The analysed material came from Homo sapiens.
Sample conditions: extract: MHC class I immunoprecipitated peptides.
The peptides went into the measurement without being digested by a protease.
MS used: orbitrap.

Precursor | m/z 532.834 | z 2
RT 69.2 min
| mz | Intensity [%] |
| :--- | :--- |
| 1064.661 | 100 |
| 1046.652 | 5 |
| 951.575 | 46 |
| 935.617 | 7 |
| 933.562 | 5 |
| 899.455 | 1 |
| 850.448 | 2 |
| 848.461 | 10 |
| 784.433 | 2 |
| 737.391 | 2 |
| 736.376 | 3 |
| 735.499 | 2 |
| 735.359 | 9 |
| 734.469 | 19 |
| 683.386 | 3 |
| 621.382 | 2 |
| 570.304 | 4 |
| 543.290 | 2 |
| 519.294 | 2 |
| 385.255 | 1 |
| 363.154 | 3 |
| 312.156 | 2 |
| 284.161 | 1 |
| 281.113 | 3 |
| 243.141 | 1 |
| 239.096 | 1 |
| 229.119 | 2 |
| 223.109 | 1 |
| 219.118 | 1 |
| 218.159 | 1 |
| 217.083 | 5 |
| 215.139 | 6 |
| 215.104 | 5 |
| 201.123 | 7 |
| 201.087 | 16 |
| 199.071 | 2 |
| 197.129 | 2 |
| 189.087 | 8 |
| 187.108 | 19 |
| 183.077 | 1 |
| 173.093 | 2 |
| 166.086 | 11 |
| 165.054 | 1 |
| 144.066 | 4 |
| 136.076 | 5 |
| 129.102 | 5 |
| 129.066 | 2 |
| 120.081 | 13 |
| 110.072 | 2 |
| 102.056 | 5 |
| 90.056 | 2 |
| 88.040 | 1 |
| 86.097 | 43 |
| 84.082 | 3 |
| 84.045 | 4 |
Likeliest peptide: EAIPRIPRL [fairly high, 95%]
Modified residues: none
Bonds covered: 5 of 8
From protein: Transient receptor potential cation channel subfamily M member 1 (TRPM1, Q7Z4N2)
Residues: 1513-1521
Organism: Homo sapiens
Observed mass: 1063.653 Da
Peak labels:
immonium E-H2O	84.05
immonium L/I	86.10
a1+	102.06
a2+	173.09
b2-H2O+	183.08
b2+	201.09
b5++	284.16
y3+	385.26
y6-NH3+	734.47
b8+	933.56
y8+	935.62
parent+	1064.66